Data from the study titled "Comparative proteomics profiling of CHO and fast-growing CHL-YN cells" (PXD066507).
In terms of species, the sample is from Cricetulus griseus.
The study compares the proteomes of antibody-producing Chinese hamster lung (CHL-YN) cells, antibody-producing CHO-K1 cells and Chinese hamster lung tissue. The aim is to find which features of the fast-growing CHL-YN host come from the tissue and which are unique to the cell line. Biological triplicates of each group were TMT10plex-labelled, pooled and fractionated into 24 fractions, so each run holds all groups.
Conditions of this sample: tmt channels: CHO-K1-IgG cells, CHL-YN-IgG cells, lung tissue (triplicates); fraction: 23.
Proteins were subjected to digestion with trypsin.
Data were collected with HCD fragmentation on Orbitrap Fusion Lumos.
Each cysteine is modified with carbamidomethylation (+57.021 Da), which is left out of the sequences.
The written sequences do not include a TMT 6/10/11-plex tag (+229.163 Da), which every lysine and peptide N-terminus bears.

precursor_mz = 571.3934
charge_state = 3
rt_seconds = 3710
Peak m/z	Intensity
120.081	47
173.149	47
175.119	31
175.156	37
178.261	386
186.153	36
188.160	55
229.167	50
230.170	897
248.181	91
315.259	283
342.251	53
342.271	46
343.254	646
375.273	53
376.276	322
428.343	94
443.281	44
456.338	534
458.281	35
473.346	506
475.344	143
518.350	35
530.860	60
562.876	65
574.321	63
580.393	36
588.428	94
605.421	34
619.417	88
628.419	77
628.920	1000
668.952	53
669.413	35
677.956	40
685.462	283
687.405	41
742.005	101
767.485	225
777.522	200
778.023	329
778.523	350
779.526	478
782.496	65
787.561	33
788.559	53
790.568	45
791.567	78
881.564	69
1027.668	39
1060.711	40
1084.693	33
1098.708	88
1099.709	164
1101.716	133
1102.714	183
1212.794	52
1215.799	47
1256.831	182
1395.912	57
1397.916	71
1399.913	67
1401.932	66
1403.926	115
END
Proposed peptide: IIPVDKLVK (near certain)
Molecular formula: C73[13C]12H149N14[15N]3O18; Theoretical neutral mass: 1711.1580 Da; Mass error: +0.2 ppm; Explained intensity: 58%; Cleavages seen: 8 of 8; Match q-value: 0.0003; Order taken from the database: none
Ion assignments:
230.17 tag ion
315.26 a1
343.25 b1
376.28 y1
428.34 a2
456.34 b2
473.35 y4^2
475.34 y2
530.86 y5^2
562.88 b6^2
580.39 y6^2
588.43 y3
619.42 b7^2
628.92 y7^2
668.95 b8^2
669.41 int(PVDK)
685.46 y8^2
767.49 b5
782.50 int(PVDKL)
881.56 int(PVDKLV)
1060.71 y5
1256.83 y7